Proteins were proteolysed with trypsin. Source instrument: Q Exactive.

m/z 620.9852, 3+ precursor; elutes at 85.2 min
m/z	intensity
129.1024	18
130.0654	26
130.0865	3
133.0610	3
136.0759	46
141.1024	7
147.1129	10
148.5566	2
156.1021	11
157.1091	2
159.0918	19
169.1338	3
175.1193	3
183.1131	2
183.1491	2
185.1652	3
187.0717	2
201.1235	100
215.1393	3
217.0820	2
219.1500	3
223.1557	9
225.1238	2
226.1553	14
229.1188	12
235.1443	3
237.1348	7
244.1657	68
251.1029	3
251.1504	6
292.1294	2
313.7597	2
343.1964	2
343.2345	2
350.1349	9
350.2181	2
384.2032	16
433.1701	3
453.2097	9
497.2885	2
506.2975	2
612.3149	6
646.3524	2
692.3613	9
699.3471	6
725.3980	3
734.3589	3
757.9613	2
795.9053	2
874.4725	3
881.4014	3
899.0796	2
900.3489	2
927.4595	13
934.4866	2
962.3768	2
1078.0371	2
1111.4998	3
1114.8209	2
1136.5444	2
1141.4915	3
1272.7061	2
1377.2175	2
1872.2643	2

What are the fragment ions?
y1-H2O = 129.1024; y1-NH3 = 130.0865; imm(Y) = 136.0759; y1 = 147.1129; internal EG = 187.0717; a2 = 201.1235; internal HI-CO = 223.1557; y2-H2O = 226.1553; b2 = 229.1188; internal VH = 237.1348; y2 = 244.1657; internal HI = 251.1504; y3 = 343.2345; internal GEY = 350.1349; internal VHI = 350.2181; internal FVH = 384.2032; internal HISD = 453.2097; internal IFVH = 497.2885; y4 = 506.2975; b5 = 612.3149; y6 = 692.3613; b6 = 725.3980; b8 = 927.4595; y8 = 934.4866; y10 = 1136.5444

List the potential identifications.
DIFVHISDIEGEYVPK [0.99]

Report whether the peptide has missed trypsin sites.
Missed cleavages: none.

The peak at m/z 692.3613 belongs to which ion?
Assignment for m/z 692.3613: y6, i.e. the last 6 residues (GEYVPK), charge 1+.